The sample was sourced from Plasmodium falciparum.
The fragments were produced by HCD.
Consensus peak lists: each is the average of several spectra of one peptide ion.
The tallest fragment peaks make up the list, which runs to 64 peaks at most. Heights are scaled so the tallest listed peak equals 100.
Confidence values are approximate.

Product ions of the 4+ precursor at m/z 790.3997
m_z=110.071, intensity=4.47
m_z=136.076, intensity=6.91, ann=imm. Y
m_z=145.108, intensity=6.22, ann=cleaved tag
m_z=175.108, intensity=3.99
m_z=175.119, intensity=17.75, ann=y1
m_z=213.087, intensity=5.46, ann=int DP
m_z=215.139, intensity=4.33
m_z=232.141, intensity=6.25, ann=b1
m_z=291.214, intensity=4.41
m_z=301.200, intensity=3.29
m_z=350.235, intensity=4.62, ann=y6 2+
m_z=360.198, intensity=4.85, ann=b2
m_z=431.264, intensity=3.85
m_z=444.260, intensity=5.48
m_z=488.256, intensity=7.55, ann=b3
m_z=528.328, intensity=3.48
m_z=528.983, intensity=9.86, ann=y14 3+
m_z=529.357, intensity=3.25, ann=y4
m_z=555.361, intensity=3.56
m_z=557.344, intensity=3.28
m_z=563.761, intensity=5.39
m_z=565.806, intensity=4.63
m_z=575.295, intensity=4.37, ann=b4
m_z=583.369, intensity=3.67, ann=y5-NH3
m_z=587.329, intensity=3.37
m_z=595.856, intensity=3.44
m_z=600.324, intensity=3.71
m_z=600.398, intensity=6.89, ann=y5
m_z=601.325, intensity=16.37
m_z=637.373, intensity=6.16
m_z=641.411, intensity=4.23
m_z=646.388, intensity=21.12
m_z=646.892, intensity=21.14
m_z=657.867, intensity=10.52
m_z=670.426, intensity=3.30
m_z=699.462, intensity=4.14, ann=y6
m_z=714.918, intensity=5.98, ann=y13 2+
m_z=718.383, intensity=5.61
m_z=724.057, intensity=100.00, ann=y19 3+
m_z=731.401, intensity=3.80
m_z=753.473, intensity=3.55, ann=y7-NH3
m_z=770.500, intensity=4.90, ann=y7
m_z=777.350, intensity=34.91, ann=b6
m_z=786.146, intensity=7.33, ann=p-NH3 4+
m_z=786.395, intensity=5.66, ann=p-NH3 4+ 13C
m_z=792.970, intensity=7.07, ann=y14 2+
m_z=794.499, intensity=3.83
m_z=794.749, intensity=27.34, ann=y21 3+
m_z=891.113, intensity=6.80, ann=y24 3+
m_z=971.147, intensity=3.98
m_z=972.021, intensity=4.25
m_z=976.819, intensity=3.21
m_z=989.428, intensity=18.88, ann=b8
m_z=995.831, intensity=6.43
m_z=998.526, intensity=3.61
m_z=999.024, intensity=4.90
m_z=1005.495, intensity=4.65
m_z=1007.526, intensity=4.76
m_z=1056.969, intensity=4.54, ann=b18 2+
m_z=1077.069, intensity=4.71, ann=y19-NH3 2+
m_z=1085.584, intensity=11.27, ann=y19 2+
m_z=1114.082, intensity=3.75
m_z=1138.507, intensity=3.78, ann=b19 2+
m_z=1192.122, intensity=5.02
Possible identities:
#1 (+144.10)-SQQSSDPDPNC(+57.02)VDRPVEGYLAVAVVRR 99%
Modified residues: an iTRAQ 4-plex tag on the N-terminus and carbamidomethylation on C11; Chemical formula: C130[13C]3H216N41[15N]O45S; Theoretical neutral mass: 3157.5696 Da; Matched intensity: 63%; Order taken from the database: S5-D6, P7-D8, P9-D13, P15-G18, V24-R26